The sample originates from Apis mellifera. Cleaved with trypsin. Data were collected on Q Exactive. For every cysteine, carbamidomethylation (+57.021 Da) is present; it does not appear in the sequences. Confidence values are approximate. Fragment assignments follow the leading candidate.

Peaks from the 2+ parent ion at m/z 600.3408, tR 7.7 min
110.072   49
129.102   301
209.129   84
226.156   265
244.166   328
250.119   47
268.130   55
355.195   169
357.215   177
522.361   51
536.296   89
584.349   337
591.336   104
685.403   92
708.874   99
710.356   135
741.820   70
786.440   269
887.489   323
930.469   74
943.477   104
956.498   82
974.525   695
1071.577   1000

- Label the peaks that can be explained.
  y1-H2O 129.102
b2-NH3 209.129
b2 226.156
y2 244.166
y10^2 536.296
y5 584.349
p-H2O^2 591.336
y6 685.403
y7 786.440
y8 887.489
b9 956.498
y9 974.525
y10 1071.577

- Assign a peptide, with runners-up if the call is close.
  KPSTTTPSRPK
Estimated probability: 99%
Other contenders: nothing close

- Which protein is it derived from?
  Titin (LOC724192, A0A7M7FXL2), residues 1697 to 1707.

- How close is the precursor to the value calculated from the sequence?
  The computed m/z is 600.3408; the error is therefore +0.1 ppm.

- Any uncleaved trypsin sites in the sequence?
  None were missed.

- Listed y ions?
  y2, y5, y6, y7, y8, y9 and y10.